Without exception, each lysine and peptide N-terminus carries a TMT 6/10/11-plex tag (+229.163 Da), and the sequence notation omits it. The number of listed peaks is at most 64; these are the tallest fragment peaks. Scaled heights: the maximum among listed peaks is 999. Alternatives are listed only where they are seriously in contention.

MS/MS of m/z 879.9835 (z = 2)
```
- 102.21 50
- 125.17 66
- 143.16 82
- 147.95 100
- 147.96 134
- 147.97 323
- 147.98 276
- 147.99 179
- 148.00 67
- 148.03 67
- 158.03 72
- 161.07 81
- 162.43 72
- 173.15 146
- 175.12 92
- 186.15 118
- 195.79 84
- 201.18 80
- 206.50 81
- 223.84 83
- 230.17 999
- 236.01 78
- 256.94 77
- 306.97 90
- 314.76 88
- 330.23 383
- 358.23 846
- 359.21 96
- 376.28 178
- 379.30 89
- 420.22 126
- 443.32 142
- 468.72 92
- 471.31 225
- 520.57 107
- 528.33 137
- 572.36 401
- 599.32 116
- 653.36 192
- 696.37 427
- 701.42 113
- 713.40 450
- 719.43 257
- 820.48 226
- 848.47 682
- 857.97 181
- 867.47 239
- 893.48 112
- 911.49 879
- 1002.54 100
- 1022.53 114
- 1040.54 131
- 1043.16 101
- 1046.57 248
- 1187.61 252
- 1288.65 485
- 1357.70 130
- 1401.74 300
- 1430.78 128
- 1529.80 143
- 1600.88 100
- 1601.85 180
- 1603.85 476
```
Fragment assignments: 175.12 = y1+ | 420.22 = y4+ | 713.40 = y7+ | 911.49 = y9+ | 1040.54 = y10+ | 1187.61 = y11+ | 1288.65 = y12+ | 1401.74 = y13+ | 358.23 = b1+ | 471.31 = b2+ | 572.36 = b3+ | 719.43 = b4+ | 848.47 = b5+ | 1046.57 = b7+ | 599.32 = y6-NH3+ | 696.37 = y7-NH3+ | 893.48 = y9-H2O+ | 1022.53 = y10-H2O+ | 701.42 = b4-H2O+ | 330.23 = a1+ | 443.32 = a2+ | 820.48 = a5+ | 230.17 = tag ion
Candidates:
1. QLTFEPTPPVGSTR 99%
Modifications: only the fixed ones; Elemental formula: C76[13C]4H128N19[15N]O24; Explained intensity: 61%; Backbone bonds with an ion: 8 of 13; Order not fixed by the main ion series: P6-T7, P8-V10, G11-T13

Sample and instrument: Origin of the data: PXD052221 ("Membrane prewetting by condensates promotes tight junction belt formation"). Sampled organism(s): Canis lupus familiaris. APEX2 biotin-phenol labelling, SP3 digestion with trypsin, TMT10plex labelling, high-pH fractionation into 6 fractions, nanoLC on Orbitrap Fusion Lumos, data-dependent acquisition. Experimental condition: strain: MDCK-II. Proteins were proteolysed with trypsin. Spectrometer: Orbitrap Fusion Lumos.